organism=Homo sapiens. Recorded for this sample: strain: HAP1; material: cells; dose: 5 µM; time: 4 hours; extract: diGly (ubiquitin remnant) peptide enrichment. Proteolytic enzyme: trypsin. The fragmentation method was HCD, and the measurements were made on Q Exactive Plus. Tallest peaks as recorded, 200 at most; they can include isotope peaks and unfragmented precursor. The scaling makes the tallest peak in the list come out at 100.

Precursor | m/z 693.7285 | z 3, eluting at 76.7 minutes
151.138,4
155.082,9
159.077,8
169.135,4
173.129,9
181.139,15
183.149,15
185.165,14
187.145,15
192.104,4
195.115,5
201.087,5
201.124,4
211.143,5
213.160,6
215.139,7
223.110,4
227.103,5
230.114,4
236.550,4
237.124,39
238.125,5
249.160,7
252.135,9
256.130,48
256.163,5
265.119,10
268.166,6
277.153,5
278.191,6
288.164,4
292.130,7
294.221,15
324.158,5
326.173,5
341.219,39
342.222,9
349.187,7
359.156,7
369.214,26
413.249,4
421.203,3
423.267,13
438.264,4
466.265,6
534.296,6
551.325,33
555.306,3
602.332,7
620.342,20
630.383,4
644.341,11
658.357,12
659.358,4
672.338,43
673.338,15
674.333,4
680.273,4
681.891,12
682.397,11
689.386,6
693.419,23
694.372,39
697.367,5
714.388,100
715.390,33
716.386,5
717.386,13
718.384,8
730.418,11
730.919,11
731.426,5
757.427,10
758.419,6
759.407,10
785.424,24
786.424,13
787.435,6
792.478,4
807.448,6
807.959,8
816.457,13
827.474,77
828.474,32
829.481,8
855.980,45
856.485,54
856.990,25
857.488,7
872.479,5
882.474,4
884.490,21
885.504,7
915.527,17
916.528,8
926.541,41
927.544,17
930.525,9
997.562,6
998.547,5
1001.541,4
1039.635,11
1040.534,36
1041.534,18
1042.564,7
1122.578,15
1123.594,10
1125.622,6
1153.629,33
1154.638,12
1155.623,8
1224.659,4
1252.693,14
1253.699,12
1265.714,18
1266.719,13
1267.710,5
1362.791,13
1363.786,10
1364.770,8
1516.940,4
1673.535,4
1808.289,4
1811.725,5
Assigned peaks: 155.082 (int(GP)), 159.077 (b2), 181.139 (y1), 183.149 (int(PL-28)), 185.165 (int(IV-28)), 195.115 (int(PP)), 211.143 (int(PL)), 213.160 (int(IV)), 227.103 (int(PE)), 249.160 (int(IY-28)), 252.135 (int(PPG)), 256.130 (b3), 268.166 (int(GPL)), 277.153 (int(IY)), 292.130 (int(YQ)), 294.221 (y2), 324.158 (int(PPE)), 341.219 (a4), 342.222 (a4 iso1), 349.187 (y5-17^2), 369.214 (b4), 423.267 (y3), 466.265 (b5), 534.296 (y4-17), 551.325 (y4), 602.332 (b7-18), 620.342 (b7), 681.891 (y11^2), 682.397 (y11^2 iso1), 697.367 (y5-17), 714.388 (y5), 715.390 (y5 iso1), 717.386 (b8), 718.384 (b8 iso1), 730.418 (y12^2), 730.919 (y12^2 iso1), 731.426 (y12^2 iso2), 807.448 (y14^2), 827.474 (y6), 828.474 (y6 iso1), 829.481 (y6 iso2), 855.980 (y15^2), 856.485 (y15^2 iso1), 856.990 (y15^2 iso2), 857.488 (y15^2 iso3), 926.541 (y7), 927.544 (y7 iso1), 1039.635 (y8), 1040.534 (b11), 1041.534 (b11 iso1), 1153.629 (b12), 1154.638 (b12 iso1), 1252.693 (b13), 1253.699 (b13 iso1), 1265.714 (y10), 1266.719 (y10 iso1)
Top candidate: TGPLPPGPPPEIVIYQELR(+6.02), probability 99%
Calculated mass: 2078.1508 Da
Matched intensity: 63%
Cleavages seen: 15 of 18
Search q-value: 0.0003
Protein's organism: Homo sapiens
Measured neutral mass: 2078.164 Da